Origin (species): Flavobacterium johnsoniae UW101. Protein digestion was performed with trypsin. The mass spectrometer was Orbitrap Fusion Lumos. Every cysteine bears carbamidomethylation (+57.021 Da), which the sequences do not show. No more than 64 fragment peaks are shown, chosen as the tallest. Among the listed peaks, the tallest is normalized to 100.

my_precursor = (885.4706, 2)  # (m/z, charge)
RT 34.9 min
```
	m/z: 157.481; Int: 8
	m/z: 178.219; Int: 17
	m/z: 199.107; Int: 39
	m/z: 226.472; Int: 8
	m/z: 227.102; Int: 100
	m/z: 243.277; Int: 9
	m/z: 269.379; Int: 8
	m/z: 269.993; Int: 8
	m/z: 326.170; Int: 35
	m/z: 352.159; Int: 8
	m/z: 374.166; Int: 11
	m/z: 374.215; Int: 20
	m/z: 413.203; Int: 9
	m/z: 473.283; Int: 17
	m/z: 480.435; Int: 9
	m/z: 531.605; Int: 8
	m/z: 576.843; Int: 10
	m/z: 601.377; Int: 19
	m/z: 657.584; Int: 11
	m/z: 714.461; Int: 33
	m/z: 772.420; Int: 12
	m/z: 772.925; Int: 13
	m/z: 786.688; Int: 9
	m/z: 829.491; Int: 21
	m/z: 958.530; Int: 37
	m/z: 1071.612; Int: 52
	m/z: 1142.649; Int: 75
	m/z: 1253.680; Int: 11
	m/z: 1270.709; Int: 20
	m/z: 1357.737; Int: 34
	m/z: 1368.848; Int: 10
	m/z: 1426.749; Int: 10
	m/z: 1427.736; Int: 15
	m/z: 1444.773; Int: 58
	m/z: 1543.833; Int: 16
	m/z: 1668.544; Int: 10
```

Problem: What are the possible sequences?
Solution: PEVSSQALEDLKVQAR
Probability correct: 0.99

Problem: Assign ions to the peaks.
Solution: y3 374.215 | y4 473.283 | y5 601.377 | y6 714.461 | y7 829.491 | y8 958.530 | y9 1071.612 | y10 1142.649 | y11 1270.709 | y12 1357.737 | y13 1444.773 | y14 1543.833 | y14^2 772.420 | b2 227.102 | b3 326.170 | b4 413.203 | y11-NH3 1253.680 | y13-H2O 1426.749 | y13-NH3 1427.736 | a2 199.107 | internal SSQA 374.166 | y14^2 M+1 772.925